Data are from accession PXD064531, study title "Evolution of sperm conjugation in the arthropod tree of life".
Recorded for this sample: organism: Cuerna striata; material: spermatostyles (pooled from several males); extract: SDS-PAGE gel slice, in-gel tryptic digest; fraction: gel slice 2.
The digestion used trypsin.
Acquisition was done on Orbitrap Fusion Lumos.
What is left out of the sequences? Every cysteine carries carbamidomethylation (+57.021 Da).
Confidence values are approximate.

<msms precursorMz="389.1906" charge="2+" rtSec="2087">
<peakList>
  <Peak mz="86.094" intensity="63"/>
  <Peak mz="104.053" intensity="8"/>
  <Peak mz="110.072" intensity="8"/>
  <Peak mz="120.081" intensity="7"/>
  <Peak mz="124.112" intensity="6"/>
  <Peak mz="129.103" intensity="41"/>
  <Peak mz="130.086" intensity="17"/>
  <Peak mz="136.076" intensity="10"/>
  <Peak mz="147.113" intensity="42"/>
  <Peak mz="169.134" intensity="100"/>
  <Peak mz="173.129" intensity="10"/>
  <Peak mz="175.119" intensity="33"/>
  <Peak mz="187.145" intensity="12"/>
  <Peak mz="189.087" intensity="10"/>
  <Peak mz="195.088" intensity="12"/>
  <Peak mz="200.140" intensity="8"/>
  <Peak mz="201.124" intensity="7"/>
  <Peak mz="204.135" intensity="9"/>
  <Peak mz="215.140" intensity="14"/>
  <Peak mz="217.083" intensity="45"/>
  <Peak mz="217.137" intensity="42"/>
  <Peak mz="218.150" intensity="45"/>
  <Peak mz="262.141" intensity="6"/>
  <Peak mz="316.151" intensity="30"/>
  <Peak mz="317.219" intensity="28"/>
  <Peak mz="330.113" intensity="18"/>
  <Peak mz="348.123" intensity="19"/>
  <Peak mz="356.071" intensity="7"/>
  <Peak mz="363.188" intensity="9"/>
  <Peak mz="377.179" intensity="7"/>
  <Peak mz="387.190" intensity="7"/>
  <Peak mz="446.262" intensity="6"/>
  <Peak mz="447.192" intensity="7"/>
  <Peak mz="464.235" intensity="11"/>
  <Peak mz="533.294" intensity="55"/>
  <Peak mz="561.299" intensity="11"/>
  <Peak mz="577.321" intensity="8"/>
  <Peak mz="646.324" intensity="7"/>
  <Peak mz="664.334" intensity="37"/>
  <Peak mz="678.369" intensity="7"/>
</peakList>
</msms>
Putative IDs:
* TDAISDR (0.55)
* other (0.45)
Measured neutral mass: 776.367 Da
Peak assignments: 175.119 y1; 377.179 y3; 561.299 y5; 217.083 b2; 189.087 a2; 316.151 int(ISD); 387.190 int(DAIS); 86.094 Imm-L/I